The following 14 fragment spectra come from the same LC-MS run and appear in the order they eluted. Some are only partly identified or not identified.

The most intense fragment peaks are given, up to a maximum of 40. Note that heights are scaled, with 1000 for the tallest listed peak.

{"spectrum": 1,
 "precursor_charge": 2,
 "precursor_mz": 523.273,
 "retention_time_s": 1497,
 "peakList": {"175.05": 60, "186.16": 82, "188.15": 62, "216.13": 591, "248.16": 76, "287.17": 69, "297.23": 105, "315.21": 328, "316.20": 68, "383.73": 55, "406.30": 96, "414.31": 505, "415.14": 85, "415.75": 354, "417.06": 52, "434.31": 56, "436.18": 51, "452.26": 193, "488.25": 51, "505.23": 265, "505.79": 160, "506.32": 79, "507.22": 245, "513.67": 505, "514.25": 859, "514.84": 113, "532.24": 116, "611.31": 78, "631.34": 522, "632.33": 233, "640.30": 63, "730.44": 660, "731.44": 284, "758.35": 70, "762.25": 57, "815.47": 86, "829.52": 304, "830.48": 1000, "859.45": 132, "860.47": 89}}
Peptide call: NTVVVNADGR picked at isotope +1 (99%)
Formula: C42H73N15O16
Explained intensity: 51%
Neutral mass: 1044.531 Da (M+1 peak)
Marked peaks: 175.05 (y(1)), 532.24 (y(5)), 631.34 (y(6)), 730.44 (y(7)), 829.52 (y(8)), 216.13 (b(2)), 315.21 (b(3)), 414.31 (b(4)), 406.30 (y(8)-H2O(2+)), 297.23 (b(3)-H2O), 188.15 (a(2)), 287.17 (a(3)), 513.67 (precursor-H2O(2+)), 415.14 (b(4) 13C), 632.33 (y(6) 13C), 731.44 (y(7) 13C)

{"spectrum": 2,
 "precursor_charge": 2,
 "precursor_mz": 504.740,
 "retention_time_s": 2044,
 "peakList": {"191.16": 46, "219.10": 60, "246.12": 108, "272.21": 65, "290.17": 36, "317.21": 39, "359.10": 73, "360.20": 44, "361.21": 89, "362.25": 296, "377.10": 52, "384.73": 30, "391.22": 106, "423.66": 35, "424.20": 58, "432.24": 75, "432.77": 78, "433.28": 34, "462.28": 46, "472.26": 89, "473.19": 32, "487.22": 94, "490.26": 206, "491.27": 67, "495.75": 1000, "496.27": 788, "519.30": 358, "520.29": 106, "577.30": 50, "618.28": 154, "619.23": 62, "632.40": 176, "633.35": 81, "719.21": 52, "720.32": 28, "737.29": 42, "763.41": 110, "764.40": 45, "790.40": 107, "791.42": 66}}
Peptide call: SGTMLSDAAR (99%)
Formula: C39H69N13O16S
Explained intensity: 55%
Neutral mass: 1007.465 Da
Marked peaks: 317.21 (y(3)), 432.24 (y(4)), 519.30 (y(5)), 632.40 (y(6)), 763.41 (y(7)), 432.77 (y(8)(2+)), 377.10 (b(4)), 490.26 (b(5)), 577.30 (b(6)), 359.10 (b(4)-H2O), 472.26 (b(5)-H2O), 462.28 (a(5)), 246.12 (b(3) or y(2)), 495.75 (precursor-H2O(2+)), 473.19 (b(5)-H2O 13C), 491.27 (b(5) 13C), 520.29 (y(5) 13C), 633.35 (y(6) 13C), 764.40 (y(7) 13C)

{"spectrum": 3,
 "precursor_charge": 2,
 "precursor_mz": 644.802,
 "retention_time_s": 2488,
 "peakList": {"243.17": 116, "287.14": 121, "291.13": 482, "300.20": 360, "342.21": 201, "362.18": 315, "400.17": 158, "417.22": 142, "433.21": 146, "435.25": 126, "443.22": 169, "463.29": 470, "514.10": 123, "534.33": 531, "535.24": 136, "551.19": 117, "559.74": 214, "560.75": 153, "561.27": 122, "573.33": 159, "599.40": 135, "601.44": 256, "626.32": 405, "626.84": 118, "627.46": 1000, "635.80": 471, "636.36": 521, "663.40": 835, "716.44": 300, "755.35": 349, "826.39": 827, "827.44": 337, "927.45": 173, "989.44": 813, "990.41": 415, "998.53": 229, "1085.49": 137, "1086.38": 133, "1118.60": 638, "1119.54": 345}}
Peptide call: VAEYYETAASGK (99%)
Formula: C57H85N13O21
Explained intensity: 68%
Neutral mass: 1287.589 Da
Marked peaks: 291.13 (y(3)), 362.18 (y(4)), 433.21 (y(5)), 534.33 (y(6)), 663.40 (y(7)), 826.39 (y(8)), 989.44 (y(9)), 1118.60 (y(10)), 559.74 (y(10)(2+)), 300.20 (b(3)), 463.29 (b(4)), 626.32 (b(5)), 755.35 (b(6)), 927.45 (b(8)), 998.53 (b(9)), 1085.49 (b(10)), 435.25 (a(4)), 635.80 (precursor-H2O(2+)), 535.24 (y(6) 13C), 827.44 (y(8) 13C), 990.41 (y(9) 13C), 1119.54 (y(10) 13C)

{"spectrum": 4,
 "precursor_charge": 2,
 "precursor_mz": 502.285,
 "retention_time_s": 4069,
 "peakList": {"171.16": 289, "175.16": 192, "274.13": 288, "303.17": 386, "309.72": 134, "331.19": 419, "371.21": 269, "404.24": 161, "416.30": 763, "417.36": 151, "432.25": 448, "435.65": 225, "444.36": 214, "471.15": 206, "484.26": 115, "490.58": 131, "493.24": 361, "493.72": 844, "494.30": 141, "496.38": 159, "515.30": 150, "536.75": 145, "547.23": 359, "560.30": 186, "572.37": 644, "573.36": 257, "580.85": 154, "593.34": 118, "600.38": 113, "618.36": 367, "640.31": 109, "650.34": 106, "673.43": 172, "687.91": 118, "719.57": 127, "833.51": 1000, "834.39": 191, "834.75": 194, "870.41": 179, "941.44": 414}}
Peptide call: VAGGFGALGVR (99%)
Formula: C45H74N14O12
Explained intensity: 51%
Neutral mass: 1002.555 Da
Marked peaks: 175.16 (y(1)), 274.13 (y(2)), 331.19 (y(3)), 444.36 (y(4)), 515.30 (y(5)), 572.37 (y(6)), 719.57 (y(7)), 833.51 (y(9)), 171.16 (b(2)), 432.25 (b(5)), 560.30 (b(7)), 673.43 (b(8)), 404.24 (a(5)), 493.72 (precursor-H2O(2+)), 573.36 (y(6) 13C), 834.39 (y(9) 13C)

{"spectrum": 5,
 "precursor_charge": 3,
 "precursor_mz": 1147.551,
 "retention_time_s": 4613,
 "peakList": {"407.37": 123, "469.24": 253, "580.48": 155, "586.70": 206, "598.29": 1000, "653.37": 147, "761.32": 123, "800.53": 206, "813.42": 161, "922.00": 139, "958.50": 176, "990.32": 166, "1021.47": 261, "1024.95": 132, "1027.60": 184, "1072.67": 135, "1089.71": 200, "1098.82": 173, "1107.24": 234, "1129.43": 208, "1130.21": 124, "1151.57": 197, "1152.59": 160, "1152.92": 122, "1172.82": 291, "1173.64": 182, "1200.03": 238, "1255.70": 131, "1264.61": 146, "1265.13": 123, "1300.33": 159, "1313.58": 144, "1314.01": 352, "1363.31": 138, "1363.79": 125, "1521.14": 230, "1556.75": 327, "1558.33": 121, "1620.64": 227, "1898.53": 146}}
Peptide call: QAQAEGEVVQADATGADAEPAAADGPEDKVVTLSK picked at isotope +2 (50%); or QAQAEGEVVQ(+0.98)ADATGADAEPAAADGPEDKVVTLSK picked at isotope +1 (5%)
The extra dalton could be deamidation or an isotope peak.
Neutral mass: 3439.631 Da (M+2 peak)
Marked peaks, assuming the first: 1172.82 (y(11)), 1021.47 (y(21)(2+)), 1107.24 (y(23)(2+)), 1200.03 (y(25)(2+)), 800.53 (y(25)(3+)), 1314.01 (y(27)(2+)), 1363.31 (y(28)(2+)), 1521.14 (y(31)(2+)), 1620.64 (y(33)(2+)), 813.42 (b(8)), 407.37 (b(8)(2+)), 1173.64 (y(11) 13C)

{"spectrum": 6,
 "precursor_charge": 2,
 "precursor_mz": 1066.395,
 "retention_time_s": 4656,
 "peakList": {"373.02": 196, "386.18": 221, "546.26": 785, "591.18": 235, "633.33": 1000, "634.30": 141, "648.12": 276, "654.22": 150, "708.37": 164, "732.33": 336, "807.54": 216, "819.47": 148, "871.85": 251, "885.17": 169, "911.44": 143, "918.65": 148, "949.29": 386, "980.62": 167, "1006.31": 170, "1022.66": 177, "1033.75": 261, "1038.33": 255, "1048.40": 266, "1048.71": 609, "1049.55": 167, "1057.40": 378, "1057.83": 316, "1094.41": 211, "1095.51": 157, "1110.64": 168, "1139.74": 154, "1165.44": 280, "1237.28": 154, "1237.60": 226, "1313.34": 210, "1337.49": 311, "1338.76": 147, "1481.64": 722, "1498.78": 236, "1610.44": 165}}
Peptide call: C(+39.99)SC(+57.02)EAGFTAADC(+57.02)SVSC(+57.02)PNR (70%)
Neutral mass: 2130.775 Da
Marked peaks: 386.18 (y(3)), 546.26 (y(4)), 633.33 (y(5)), 732.33 (y(6)), 819.47 (y(7)), 1094.41 (y(9)), 1165.44 (y(10)), 1337.49 (y(12)), 871.85 (y(16)(2+)), 591.18 (b(5)), 648.12 (b(6)), 1038.33 (b(10)), 1313.34 (b(12)), 373.02 (b(3)-H2O), 949.29 (b(9)-H2O), 1057.40 (precursor-H2O(2+)), 634.30 (y(5) 13C), 1095.51 (y(9) 13C)

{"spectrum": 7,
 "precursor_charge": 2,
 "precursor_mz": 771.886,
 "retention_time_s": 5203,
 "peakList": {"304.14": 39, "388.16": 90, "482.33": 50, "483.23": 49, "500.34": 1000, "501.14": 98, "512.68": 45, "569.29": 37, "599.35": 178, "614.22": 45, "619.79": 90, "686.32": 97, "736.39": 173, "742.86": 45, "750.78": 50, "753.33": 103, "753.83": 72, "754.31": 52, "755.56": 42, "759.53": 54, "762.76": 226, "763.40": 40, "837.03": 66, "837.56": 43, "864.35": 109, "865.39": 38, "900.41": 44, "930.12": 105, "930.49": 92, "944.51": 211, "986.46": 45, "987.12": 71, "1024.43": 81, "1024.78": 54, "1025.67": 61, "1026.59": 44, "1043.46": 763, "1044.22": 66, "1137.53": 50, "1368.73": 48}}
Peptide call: (+27.99)-LYTLC(+57.02)QHVPVER (85%)
Formula: C68H107N19O20S
Explained intensity: 69%
Neutral mass: 1541.757 Da
Marked peaks: 304.14 (y(2)), 500.34 (y(4)), 599.35 (y(5)), 736.39 (y(6)), 864.35 (y(7)), 1024.43 (y(8)), 512.68 (y(8)(2+)), 1137.53 (y(9)), 569.29 (y(9)(2+)), 619.79 (y(10)(2+)), 944.51 (b(7)), 1043.46 (b(8)), 1368.73 (b(11)), 482.33 (y(4)-H2O), 388.16 (b(3)-H2O), 762.76 (precursor-H2O(2+)), 865.39 (y(7) 13C)

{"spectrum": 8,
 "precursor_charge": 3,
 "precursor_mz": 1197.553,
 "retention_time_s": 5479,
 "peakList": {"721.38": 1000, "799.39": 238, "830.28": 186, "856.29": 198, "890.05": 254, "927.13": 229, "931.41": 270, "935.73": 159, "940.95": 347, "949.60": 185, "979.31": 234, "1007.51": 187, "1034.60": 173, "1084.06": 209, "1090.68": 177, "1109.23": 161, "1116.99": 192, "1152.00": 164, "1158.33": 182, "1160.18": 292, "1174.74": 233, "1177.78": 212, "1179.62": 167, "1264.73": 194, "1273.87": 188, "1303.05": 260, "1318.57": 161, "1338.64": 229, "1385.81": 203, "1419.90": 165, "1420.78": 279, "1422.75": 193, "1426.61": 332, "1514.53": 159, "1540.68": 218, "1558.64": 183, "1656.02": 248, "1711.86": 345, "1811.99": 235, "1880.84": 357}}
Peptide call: SGATASSPSSGGKQDFLEATPYWDQSNVPVNTYK picked at isotope +1 (60%)
Neutral mass: 3589.637 Da (M+1 peak)
Marked peaks: 721.38 (y(6)), 1264.73 (y(11)), 856.29 (y(14)(2+)), 1811.99 (y(15)), 1422.75 (y(25)(2+)), 1558.64 (y(28)(2+)), 1318.57 (b(15)), 890.05 (b(19)(2+)), 1385.81 (b(27)(2+)), 931.41 (b(20)-H2O(2+)), 1426.61 (b(28)-H2O(2+) or b(28)-NH3(2+))

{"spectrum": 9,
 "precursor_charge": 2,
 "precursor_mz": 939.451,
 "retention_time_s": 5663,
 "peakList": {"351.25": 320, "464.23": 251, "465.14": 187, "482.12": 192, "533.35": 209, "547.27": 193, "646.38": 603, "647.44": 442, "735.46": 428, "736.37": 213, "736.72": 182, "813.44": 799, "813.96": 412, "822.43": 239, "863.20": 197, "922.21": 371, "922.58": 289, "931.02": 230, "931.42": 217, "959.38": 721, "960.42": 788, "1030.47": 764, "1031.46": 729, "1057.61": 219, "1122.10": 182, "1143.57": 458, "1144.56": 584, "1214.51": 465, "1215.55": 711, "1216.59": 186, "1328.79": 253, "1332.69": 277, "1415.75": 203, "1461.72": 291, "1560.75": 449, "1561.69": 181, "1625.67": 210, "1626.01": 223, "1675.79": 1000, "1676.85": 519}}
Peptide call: (+27.99)-GPAPLSLALAHC(+57.02)DEVDGK (90%)
Formula: C80H128N22O28S
Explained intensity: 33%
Neutral mass: 1876.887 Da
Marked peaks: 547.27 (y(5)), 822.43 (y(7)), 959.38 (y(8)), 1030.47 (y(9)), 1143.57 (y(10)), 1214.51 (y(11)), 351.25 (b(4)), 464.23 (b(5)), 735.46 (b(8)), 533.35 (b(6)-H2O), 646.38 (b(7)-H2O), 931.42 (precursor-NH3(2+)), 736.37 (b(8) 13C)

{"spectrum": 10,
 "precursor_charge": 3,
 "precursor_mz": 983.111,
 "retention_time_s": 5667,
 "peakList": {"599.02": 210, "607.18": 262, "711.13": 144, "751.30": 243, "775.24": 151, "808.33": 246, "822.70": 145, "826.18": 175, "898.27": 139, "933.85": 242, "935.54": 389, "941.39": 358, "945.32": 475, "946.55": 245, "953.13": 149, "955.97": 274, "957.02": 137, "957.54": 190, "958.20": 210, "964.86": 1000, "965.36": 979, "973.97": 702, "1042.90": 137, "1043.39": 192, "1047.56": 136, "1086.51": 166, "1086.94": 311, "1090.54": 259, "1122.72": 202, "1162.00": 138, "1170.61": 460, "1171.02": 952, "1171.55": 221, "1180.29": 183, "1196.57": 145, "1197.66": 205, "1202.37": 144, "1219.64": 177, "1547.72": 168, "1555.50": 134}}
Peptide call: GGC(+57.02)GC(+57.02)DPASGDGAGILTGM(+15.99)PHSFLAGALQR picked at isotope +1 (90%)
Formula: C121H192N38O42S3
Explained intensity: 25%
Neutral mass: 2946.311 Da (M+1 peak)
Marked peaks: 1196.57 (y(11)), 599.02 (y(11)(2+)), 751.30 (y(14)(2+)), 808.33 (y(15)(2+)), 1043.39 (y(21)(2+)), 1086.94 (y(22)(2+)), 1171.02 (y(24)(2+)), 607.18 (b(6)), 775.24 (b(8)), 1202.37 (b(25)(2+) or b(14)-NH3)

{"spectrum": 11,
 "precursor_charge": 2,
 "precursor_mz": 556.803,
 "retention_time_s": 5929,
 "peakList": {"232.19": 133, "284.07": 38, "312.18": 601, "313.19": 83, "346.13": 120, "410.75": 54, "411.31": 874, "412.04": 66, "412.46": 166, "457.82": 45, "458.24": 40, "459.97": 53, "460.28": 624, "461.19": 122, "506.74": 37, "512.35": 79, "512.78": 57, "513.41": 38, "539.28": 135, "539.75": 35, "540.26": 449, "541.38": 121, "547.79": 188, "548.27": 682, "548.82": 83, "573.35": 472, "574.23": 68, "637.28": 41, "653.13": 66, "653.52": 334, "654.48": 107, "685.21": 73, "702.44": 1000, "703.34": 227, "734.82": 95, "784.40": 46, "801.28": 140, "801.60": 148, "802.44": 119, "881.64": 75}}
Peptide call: (+27.99)-GLLVEINNGR (90%)
Formula: C47H81N15O16
Explained intensity: 80%
Neutral mass: 1111.591 Da
Marked peaks: 232.19 (y(2)), 346.13 (y(3)), 460.28 (y(4)), 573.35 (y(5)), 702.44 (y(6)), 801.60 (y(7)), 457.82 (y(8)(2+)), 312.18 (b(3)), 411.31 (b(4)), 540.26 (b(5)), 653.52 (b(6)), 881.64 (b(8)), 784.40 (y(7)-NH3), 284.07 (a(3)), 512.35 (a(5)), 548.27 (precursor-H2O(2+)), 461.19 (y(4) 13C), 541.38 (b(5) 13C), 574.23 (y(5) 13C), 654.48 (b(6) 13C), 703.34 (y(6) 13C)

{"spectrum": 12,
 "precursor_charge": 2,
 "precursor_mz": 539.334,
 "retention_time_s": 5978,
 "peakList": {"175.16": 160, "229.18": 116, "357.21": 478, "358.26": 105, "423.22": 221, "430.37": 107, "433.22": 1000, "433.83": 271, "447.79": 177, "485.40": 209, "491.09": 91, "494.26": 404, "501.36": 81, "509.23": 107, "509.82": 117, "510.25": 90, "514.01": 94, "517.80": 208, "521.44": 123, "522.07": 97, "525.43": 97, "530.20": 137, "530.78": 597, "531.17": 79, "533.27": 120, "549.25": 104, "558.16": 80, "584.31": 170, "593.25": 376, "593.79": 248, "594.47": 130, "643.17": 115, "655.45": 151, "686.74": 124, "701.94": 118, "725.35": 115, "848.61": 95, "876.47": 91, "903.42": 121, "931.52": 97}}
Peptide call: (+27.99)-LAPIAVQPLK (90%)
Formula: C51H88N12O13
Explained intensity: 51%
Neutral mass: 1076.653 Da
Marked peaks: 357.21 (y(3)), 485.40 (y(4)), 584.31 (y(5)), 655.45 (y(6)), 433.22 (y(8)(2+)), 423.22 (b(4)), 494.26 (b(5)), 593.25 (b(6)), 931.52 (b(9)), 530.78 (precursor-H2O(2+)), 358.26 (y(3) 13C)

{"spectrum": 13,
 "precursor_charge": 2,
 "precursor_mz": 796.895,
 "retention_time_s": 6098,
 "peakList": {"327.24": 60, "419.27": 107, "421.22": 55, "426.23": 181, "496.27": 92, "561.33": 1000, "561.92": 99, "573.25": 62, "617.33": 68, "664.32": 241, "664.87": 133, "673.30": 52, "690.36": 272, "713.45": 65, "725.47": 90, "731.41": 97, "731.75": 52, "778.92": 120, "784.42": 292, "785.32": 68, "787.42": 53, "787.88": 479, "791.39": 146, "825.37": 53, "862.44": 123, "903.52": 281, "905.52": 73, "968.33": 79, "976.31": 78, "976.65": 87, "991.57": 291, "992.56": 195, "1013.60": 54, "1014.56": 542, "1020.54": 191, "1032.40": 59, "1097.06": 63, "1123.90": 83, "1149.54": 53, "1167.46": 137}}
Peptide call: (+27.99)-LNAVFGTATEPSTTR (85%)
Formula: C68H109N19O25
Explained intensity: 65%
Neutral mass: 1591.775 Da
Marked peaks: 561.33 (y(5)), 690.36 (y(6)), 791.39 (y(7)), 862.44 (y(8)), 1020.54 (y(10)), 1167.46 (y(11)), 327.24 (b(3)), 426.23 (b(4)), 573.25 (b(5)), 731.41 (b(7)), 903.52 (b(9)), 1032.40 (b(10)), 673.30 (y(6)-NH3), 1149.54 (y(11)-H2O), 713.45 (b(7)-H2O), 784.42 (b(8)-H2O), 1014.56 (b(10)-H2O), 787.88 (precursor-H2O(2+))

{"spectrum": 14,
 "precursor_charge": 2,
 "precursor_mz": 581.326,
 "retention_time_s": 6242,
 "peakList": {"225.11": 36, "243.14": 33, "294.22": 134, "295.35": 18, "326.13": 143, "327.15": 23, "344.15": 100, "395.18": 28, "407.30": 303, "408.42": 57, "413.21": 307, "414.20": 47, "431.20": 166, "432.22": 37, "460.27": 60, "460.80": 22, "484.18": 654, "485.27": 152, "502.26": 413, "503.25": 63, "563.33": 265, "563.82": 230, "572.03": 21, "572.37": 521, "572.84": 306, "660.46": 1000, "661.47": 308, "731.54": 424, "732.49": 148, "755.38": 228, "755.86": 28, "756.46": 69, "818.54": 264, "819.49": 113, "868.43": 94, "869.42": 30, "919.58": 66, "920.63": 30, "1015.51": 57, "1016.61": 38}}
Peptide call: (+27.99)-LTTSAPGVLFK (90%)
Formula: C54H88N12O16
Explained intensity: 89%
Neutral mass: 1160.637 Da
Marked peaks: 294.22 (y(2)), 407.30 (y(3)), 563.33 (y(5)), 660.46 (y(6)), 731.54 (y(7)), 818.54 (y(8)), 919.58 (y(9)), 460.27 (y(9)(2+)), 243.14 (b(2)), 344.15 (b(3)), 431.20 (b(4)), 502.26 (b(5)), 755.38 (b(8)), 868.43 (b(9)), 1015.51 (b(10)), 225.11 (b(2)-H2O), 326.13 (b(3)-H2O), 413.21 (b(4)-H2O), 484.18 (b(5)-H2O), 572.37 (precursor-H2O(2+)), 408.42 (y(3) 13C), 432.22 (b(4) 13C), 485.27 (b(5)-H2O 13C), 503.25 (b(5) 13C), 661.47 (y(6) 13C), 732.49 (y(7) 13C), 819.49 (y(8) 13C), 869.42 (b(9) 13C), 920.63 (y(9) 13C), 1016.61 (b(10) 13C)

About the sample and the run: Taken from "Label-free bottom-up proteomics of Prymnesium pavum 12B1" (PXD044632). The biological material was derived from Prymnesium parvum. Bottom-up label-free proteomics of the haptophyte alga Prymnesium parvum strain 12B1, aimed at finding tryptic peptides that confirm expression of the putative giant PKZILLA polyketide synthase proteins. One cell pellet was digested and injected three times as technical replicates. Sample details: strain: 12B1; material: lyophilized cell pellet; extract: tryptic peptides (urea/SDS lysate). Protease for the digest: trypsin. The instrument was Orbitrap Fusion, and the fragmentation method was CID. Fragments were measured at unit resolution, so match them within 0.5 m/z.